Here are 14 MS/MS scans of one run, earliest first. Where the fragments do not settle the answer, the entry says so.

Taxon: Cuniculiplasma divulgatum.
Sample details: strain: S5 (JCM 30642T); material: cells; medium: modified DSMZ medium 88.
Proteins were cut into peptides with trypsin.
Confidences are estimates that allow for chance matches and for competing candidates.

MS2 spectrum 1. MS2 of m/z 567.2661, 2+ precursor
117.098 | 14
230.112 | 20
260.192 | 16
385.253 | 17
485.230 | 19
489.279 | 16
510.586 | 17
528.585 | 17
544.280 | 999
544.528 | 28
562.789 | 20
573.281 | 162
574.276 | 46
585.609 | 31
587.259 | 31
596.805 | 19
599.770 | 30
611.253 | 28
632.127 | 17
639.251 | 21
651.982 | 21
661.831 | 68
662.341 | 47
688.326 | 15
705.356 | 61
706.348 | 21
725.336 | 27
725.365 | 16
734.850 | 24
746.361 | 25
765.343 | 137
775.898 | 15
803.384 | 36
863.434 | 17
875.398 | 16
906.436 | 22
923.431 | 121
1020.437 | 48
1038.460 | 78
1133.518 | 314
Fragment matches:
489.279 y5
746.361 y7 +PC[Carbamidomethyl]
803.384 y8 +G
1020.437 y10 +GC[Carbamidomethyl]
1133.518 p
Shortlist:
* IGC[Carbamidomethyl]GPC[Carbamidomethyl]GLGSR (confidence 90%)
Formula: C44H76N16O15S2 | Calculated mass: 1132.5117 Da | Precursor mass error: +5.2 ppm | Share of listed intensity explained: 16%

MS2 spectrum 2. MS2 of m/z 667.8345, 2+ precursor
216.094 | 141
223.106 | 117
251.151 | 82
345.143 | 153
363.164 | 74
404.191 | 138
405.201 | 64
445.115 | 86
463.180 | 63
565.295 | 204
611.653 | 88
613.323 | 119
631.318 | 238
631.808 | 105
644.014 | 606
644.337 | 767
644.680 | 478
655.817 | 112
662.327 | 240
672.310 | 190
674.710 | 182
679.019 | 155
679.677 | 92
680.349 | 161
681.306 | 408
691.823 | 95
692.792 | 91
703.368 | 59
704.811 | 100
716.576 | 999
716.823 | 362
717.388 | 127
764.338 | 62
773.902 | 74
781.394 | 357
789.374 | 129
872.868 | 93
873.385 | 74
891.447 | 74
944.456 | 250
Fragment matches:
662.327 y5
216.094 b2 +NT
Shortlist:
* NTKSEIMELNR (confidence 60%)
* something unlisted (confidence 40%)

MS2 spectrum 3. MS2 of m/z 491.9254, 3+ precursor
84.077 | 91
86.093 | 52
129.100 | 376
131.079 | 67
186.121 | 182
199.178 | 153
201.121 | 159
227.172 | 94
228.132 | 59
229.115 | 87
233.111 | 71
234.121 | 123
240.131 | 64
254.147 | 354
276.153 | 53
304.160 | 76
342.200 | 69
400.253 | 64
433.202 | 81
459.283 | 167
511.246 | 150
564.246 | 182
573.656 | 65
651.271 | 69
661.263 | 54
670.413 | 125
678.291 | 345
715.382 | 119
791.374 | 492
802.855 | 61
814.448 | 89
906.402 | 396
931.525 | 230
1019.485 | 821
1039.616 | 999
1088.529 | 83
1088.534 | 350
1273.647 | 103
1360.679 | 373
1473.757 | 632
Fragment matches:
276.153 y2 +EK
651.271 y5 +EMD
1088.529 y10
1273.647 y12 +GK
1360.679 y13 +S
201.121 b2 +LS
240.131 b3-H2O
1473.757 p
86.093 L/I immonium
Shortlist:
* LSGKPGLGIEMDEK (confidence 90%)
Formula: C63H108N16O22S | Calculated mass: 1472.7545 Da | Precursor mass error: -0.1 ppm | Share of listed intensity explained: 19% | Species: Cuniculiplasma divulgatum

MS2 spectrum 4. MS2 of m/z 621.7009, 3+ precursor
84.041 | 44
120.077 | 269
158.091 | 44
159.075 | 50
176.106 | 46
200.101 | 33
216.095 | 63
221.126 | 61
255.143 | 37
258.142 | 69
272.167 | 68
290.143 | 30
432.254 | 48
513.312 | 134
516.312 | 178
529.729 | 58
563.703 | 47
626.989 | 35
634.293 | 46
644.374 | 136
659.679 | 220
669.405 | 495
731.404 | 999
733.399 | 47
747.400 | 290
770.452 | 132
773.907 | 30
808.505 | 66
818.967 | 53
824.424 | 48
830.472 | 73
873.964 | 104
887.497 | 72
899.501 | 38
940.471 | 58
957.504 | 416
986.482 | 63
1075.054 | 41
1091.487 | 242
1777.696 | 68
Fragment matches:
808.505 y7
818.967 y15(2+)
Shortlist:
* LIVGC[Carbamidomethyl]GVVEKPPRPLTK (confidence 60%)
* something unlisted (confidence 40%)

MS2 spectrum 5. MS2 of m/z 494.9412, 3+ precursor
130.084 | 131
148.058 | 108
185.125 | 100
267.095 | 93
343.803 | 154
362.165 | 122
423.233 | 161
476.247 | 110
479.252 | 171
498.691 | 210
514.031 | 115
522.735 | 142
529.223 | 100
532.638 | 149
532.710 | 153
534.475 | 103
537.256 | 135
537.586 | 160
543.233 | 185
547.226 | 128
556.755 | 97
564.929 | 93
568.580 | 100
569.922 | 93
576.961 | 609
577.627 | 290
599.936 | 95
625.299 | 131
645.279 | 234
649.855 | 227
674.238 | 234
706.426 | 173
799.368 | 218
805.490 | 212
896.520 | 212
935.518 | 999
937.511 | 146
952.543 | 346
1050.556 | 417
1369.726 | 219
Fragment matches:
896.520 y8
649.855 y12(2+)
1369.726 y13 +A
185.125 b2 +IA
130.084 y1-NH3
Shortlist:
* IASDSIEAVHLSLK (confidence 60%)
* something unlisted (confidence 40%)

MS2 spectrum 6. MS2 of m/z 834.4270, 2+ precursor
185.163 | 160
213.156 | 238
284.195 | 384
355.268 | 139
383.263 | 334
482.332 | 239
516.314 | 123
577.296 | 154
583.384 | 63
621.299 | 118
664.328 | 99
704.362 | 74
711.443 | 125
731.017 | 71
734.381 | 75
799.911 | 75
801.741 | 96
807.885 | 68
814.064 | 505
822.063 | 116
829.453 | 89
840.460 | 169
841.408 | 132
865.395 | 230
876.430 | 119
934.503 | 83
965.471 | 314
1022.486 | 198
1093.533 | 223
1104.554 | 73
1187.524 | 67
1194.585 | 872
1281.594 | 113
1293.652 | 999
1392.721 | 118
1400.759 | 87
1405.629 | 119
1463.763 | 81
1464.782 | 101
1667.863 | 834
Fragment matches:
621.299 b5
734.381 b6 +I
934.503 b8 +SI
829.453 y9-H2O
1667.863 p
Shortlist:
* IYTNEISIIGSTGGSR (confidence 60%)
* something unlisted (confidence 40%)

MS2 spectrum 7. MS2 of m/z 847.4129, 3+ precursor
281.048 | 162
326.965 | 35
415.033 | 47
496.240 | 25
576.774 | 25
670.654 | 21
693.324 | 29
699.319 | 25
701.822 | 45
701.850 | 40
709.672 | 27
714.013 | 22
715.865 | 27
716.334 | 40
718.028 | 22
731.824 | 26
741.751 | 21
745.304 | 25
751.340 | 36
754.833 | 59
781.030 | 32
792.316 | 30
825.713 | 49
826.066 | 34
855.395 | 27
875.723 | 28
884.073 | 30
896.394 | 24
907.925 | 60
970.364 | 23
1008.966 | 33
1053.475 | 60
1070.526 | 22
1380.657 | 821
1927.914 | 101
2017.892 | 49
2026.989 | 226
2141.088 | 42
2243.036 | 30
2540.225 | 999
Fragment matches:
907.925 y16(2+)
1927.914 y17 +L
2026.989 y18 +V
1070.526 y19(2+) +I
496.240 b5-H2O
2540.225 p
Shortlist:
* DSPTIVLYESDEEKNVASSELSK (confidence 60%)
* something unlisted (confidence 40%)

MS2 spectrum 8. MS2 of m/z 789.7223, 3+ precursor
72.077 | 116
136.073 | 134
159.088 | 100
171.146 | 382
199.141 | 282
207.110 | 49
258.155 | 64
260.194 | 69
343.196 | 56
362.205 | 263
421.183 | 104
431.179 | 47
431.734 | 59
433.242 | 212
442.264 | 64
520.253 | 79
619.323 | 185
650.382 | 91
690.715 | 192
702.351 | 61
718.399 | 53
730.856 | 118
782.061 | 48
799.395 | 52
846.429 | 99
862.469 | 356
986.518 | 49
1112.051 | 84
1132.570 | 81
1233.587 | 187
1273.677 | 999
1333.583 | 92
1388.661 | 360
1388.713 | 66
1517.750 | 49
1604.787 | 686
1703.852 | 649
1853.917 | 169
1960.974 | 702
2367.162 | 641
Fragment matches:
1853.917 y17
2367.162 p
136.073 Y immonium
Shortlist:
* EGDLVYSLQSSGIHSNGFTTVR (confidence 60%)
* something unlisted (confidence 40%)

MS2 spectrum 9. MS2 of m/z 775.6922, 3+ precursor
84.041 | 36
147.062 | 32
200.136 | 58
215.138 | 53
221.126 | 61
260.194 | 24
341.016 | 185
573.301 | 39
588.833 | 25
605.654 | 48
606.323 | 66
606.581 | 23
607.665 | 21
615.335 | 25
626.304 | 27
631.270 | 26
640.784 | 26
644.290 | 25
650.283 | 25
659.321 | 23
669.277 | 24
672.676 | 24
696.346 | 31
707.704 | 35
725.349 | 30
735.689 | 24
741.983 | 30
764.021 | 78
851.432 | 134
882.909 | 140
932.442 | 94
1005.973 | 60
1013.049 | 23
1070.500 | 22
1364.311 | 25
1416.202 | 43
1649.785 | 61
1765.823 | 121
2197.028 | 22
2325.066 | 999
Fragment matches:
851.432 y7
1649.785 y14
882.909 y15(2+) +D
932.442 y16(2+) +V
1005.973 y17(2+) +F
1070.500 y18(2+) +E
2197.028 y19 +G
2325.066 p
Shortlist:
* QGEFVDFC[Carbamidomethyl]TGPHVPDTSYIR (confidence 90%)
Formula: C103H149N27O33S | Calculated mass: 2324.0532 Da | Precursor mass error: +0.7 ppm | Share of listed intensity explained: 53% | Species: Cuniculiplasma divulgatum

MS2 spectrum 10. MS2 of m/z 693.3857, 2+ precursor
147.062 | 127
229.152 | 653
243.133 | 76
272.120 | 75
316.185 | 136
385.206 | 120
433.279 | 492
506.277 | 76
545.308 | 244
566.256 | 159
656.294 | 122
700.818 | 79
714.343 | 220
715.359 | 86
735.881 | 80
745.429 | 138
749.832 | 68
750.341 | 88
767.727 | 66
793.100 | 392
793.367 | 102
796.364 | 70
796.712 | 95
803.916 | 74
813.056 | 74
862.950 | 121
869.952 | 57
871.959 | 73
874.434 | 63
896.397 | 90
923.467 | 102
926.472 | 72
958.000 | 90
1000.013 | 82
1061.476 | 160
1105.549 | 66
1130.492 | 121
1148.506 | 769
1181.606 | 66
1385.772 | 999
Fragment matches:
545.308 y5
745.429 y7 +SI
243.133 b2 +EI
1385.772 p
Shortlist:
* EIIDAVSIPVMAK (confidence 90%)
Formula: C62H108N14O19S | Calculated mass: 1384.7636 Da | Precursor mass error: -4.9 ppm | Share of listed intensity explained: 21% | Species: Cuniculiplasma divulgatum

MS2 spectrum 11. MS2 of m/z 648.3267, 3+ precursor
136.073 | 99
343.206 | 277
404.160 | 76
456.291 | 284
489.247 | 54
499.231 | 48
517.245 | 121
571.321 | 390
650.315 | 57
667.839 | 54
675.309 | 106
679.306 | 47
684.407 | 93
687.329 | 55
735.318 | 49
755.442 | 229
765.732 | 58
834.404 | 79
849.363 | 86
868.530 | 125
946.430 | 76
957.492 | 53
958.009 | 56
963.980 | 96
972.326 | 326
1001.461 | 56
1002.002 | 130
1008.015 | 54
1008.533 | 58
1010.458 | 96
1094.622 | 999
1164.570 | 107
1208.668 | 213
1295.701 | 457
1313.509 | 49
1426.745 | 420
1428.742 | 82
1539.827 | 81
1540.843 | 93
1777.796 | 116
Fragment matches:
343.206 y3 +PAR
456.291 y4 +L
571.321 y5 +D
684.407 y6 +I
755.442 y7 +A
868.530 y8 +L
1094.622 y10 +PE
1208.668 y11 +N
1295.701 y12 +S
1426.745 y13 +M
1539.827 y14 +I
404.160 b5
517.245 b6 +I
735.318 b8 +MS
849.363 b9 +N
499.231 b6-H2O
489.247 a6
1540.843 y14+i
Shortlist:
* GGTGMIMSNPELAIDLPAR (confidence 99%)
Formula: C82H139N23O27S2 | Calculated mass: 1941.9652 Da | Precursor mass error: -3.6 ppm | Share of listed intensity explained: 68% | Species: Cuniculiplasma divulgatum

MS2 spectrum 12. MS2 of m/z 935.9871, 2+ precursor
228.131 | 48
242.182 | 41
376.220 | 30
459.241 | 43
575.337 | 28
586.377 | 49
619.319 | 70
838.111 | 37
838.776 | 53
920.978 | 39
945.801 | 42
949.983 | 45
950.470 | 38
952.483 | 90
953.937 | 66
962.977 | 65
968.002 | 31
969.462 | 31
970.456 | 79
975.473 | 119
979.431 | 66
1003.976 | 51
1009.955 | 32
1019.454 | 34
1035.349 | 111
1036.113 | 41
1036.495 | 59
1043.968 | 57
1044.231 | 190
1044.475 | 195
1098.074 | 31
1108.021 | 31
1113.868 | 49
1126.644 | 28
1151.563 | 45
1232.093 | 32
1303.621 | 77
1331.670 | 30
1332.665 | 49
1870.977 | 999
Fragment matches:
575.337 y5
228.131 b2 +VQ
969.462 b9
459.241 y4-NH3
1870.977 p
Shortlist:
* VQVDAVNENDLVVLMGR (confidence 60%)
* something unlisted (confidence 40%)

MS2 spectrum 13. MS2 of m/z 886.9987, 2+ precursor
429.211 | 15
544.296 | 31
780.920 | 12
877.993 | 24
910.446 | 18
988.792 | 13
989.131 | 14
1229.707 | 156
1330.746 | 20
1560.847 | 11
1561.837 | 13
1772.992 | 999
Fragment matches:
1229.707 y11
1330.746 y12 +T
1560.847 y14 +TE
780.920 y14(2+)
544.296 b5
877.993 p-H2O(2+)
1772.992 p
1561.837 y14+i
Shortlist:
* IVTETPITTDLLSEIK (confidence 60%)
* something unlisted (confidence 40%)

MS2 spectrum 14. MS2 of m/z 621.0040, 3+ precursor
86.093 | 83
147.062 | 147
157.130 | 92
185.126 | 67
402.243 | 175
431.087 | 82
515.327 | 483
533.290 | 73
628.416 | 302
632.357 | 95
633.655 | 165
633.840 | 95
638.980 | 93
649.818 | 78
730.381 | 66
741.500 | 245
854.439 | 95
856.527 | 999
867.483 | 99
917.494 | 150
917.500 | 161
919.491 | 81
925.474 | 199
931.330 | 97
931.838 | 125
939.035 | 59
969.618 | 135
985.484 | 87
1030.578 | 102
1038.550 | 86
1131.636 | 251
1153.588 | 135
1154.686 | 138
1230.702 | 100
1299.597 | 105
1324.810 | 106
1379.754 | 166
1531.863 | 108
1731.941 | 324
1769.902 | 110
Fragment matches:
533.290 y5
632.357 y6 +V
917.494 y9 +GEV
1030.578 y10 +L
1131.636 y11 +T
1230.702 y12 +V
730.381 b7
Shortlist:
* IGLTDMVTLGEVVSDAIK (confidence 90%)
Formula: C81H141N19O28S | Calculated mass: 1859.9914 Da | Precursor mass error: -0.7 ppm | Share of listed intensity explained: 13% | Species: Cuniculiplasma divulgatum